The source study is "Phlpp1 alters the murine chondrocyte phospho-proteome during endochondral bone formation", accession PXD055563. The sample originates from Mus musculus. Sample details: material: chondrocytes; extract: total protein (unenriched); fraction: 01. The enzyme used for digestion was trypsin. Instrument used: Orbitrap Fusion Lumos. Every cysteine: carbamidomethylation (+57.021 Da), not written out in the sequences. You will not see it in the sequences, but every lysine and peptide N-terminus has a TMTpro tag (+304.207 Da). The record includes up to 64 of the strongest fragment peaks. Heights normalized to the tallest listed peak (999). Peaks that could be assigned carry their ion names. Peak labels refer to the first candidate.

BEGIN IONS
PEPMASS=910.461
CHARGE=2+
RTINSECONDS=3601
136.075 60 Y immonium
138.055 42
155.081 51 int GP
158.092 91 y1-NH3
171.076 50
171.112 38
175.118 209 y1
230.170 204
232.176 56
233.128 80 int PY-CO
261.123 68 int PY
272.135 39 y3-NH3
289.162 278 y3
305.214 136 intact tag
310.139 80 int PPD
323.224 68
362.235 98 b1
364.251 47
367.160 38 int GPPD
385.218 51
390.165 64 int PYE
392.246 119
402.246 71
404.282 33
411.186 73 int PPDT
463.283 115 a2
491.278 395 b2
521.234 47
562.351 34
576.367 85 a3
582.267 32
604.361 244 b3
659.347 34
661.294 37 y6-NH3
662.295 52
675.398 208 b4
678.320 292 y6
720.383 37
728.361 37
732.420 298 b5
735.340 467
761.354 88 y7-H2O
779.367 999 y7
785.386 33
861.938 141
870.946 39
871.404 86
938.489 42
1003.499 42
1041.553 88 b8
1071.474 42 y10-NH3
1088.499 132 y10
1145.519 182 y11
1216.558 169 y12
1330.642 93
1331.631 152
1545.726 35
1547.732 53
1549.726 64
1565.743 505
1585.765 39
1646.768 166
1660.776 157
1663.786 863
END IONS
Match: GEIAGPPDTPYEGGR
Est. probability: 99%
Modifications: only the fixed ones; Monoisotopic mass: 1818.9073 Da; Intensity explained: 54%; From protein: Ubiquitin-conjugating enzyme E2 K (Ube2k, P61087); Taxon: Mus musculus; Neutral mass: 1818.907 Da; Residues whose order the peaks leave open: P6-D8, P10-E12